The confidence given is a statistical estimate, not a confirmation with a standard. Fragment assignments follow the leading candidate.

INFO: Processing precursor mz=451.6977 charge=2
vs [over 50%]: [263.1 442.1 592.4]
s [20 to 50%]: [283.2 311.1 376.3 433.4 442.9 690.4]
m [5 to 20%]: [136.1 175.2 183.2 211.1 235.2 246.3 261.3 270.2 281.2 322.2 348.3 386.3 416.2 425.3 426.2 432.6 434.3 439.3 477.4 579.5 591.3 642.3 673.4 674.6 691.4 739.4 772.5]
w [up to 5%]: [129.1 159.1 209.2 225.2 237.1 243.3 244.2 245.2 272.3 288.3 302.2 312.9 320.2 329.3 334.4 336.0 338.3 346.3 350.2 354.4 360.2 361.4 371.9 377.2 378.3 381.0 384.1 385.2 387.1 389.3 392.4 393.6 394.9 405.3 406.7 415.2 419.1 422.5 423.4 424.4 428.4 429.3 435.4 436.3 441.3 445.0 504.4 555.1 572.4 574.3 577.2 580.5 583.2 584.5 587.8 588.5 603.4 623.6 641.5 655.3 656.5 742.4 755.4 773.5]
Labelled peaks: 243.3: y2-H2O | 244.2: y2-NH3 | 261.3: y2 | 283.2: a2 | 311.1: b2 | 376.3: y3 | 377.2: y3 13C | 426.2: b3 | 477.4: y4 | 592.4: y5 | 642.3: b5 | 739.4: y6
Top candidate: YFDTDNK (95%)
Modifications: none
Chemical formula: C40H55N9O15
Share of listed intensity explained: 33%
Protein match: Phosphoglycerate kinase (pgk, Q8A753)
Protein positions: 183-189
Organism: Bacteroides thetaiotaomicron
Observed mass: 901.381 Da
Residues whose order the peaks leave open: N6-K7

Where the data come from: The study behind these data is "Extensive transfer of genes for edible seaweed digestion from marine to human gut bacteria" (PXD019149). Sample organism: Bacteroides thetaiotaomicron. Cells harvested in mid-exponential phase; soluble proteome by sonication, then SDS-PAGE with 10 gel slices and trypsin digestion; nano-UPLC C18 reversed-phase on LTQ-Orbitrap. Experimental condition: strain: 3731. Digestion was done with trypsin. MS/MS acquired on LTQ Orbitrap Classic. Fragment tolerance: 0.5 m/z.